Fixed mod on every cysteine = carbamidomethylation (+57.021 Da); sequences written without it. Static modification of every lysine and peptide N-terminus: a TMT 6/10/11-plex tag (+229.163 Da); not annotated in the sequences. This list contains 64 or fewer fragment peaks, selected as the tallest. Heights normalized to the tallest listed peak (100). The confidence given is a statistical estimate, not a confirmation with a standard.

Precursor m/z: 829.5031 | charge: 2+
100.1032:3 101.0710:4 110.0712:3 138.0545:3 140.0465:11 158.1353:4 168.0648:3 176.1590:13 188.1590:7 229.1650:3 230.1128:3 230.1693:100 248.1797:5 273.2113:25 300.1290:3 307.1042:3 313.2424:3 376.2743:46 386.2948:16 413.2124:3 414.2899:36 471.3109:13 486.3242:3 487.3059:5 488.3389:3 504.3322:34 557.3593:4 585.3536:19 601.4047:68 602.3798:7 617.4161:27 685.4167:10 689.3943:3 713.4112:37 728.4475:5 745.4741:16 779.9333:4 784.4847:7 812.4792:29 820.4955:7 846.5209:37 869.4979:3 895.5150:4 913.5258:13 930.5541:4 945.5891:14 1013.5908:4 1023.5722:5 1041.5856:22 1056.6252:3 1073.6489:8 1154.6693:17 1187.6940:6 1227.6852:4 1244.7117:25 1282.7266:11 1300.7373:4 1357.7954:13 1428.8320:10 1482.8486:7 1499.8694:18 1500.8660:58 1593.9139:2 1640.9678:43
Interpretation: AIGNQVTQLQK
Probability correct: 0.99
Mods: only the fixed ones | Share of listed intensity explained: 68% | Bonds covered: 10 of 10 | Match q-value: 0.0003 | Protein match: Dolichyl-diphosphooligosaccharide--protein glycosyltransferase subunit 1 (NEMVEDRAFT_v1g241029, A7RVR9) | Protein positions: 520-530 | Taxon: Nematostella vectensis
Explained peaks:
| m/z | ion |
|---|---|
| 101.0710 | immonium Q |
| 230.1128 | int(TQ) |
| 230.1693 | intact tag |
| 273.2113 | a(1) |
| 300.1290 | int(GNQ) |
| 376.2743 | y(1) |
| 386.2948 | a(2) |
| 413.2124 | int(IGNQ) |
| 414.2899 | b(2) |
| 471.3109 | b(3) |
| 486.3242 | y(2)-18 |
| 487.3059 | y(2)-17 |
| 504.3322 | y(2) |
| 557.3593 | a(4) |
| 585.3536 | b(4) |
| 617.4161 | y(3) |
| 685.4167 | a(5) |
| 713.4112 | b(5) |
| 728.4475 | y(4)-17 |
| 745.4741 | y(4) |
| 784.4847 | a(6) |
| 812.4792 | b(6) |
| 820.4955 | precursor-18^2 |
| 846.5209 | y(5) |
| 895.5150 | b(7)-18 |
| 913.5258 | b(7) |
| 945.5891 | y(6) |
| 1013.5908 | a(8) |
| 1023.5722 | b(8)-18 |
| 1041.5856 | b(8) |
| 1056.6252 | y(7)-17 |
| 1073.6489 | y(7) |
| 1154.6693 | b(9) |
| 1187.6940 | y(8) |
| 1227.6852 | y(9)-17 |
| 1244.7117 | y(9) |
| 1282.7266 | b(10) |
| 1357.7954 | y(10) |

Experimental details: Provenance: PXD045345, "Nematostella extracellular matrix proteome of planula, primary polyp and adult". Sampled organism(s): Nematostella vectensis. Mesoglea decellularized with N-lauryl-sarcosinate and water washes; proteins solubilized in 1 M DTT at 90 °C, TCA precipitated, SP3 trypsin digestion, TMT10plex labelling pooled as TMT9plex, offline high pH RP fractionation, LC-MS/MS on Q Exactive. The sample: material: decellularized mesoglea (extracellular matrix). Digestion enzyme: trypsin. The experiment used Q Exactive as its mass spectrometer.